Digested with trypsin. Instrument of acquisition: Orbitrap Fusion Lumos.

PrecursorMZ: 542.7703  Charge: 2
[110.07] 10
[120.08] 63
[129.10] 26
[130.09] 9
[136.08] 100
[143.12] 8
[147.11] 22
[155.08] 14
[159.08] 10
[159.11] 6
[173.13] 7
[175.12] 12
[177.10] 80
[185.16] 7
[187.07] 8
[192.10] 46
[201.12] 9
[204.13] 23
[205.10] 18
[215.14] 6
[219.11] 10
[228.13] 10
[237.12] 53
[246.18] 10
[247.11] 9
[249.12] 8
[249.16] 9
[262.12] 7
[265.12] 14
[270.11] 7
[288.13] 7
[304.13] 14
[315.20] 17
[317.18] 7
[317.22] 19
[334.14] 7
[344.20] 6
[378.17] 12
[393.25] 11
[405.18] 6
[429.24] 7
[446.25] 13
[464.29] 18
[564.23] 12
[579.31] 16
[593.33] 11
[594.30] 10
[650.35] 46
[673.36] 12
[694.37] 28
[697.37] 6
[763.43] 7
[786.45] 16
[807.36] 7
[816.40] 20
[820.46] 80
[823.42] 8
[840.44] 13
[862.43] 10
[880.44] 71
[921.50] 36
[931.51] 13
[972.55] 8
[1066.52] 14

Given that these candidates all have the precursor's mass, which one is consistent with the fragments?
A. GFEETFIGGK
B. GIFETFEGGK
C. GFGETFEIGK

The answer is C.

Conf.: 0.99
Identified fragments: 147.11: y_1 +K; 204.13: y_2 +G; 317.22: y_3 +I; 446.25: y_4 +E; 593.33: y_5 +F; 694.37: y_6 +T; 823.42: y_7 +E; 880.44: y_8 +G; 205.10: b_2 +GF; 262.12: b_3 +G; 129.10: y_1-H2O; 130.09: y_1-NH3; 862.43: y_8-H2O; 177.10: a_2; 334.14: internal FGE; 378.17: internal ETF; 120.08: Imm-F
Likely co-fragmented peptide: YTGIADAFVK (2+, m/z 542.79): 246.18: y_2; 265.12: b_2; 393.25: y_3; 464.29: y_4; 579.31: y_5; 650.35: y_6; 763.43: y_7; 820.46: y_8; 921.50: y_9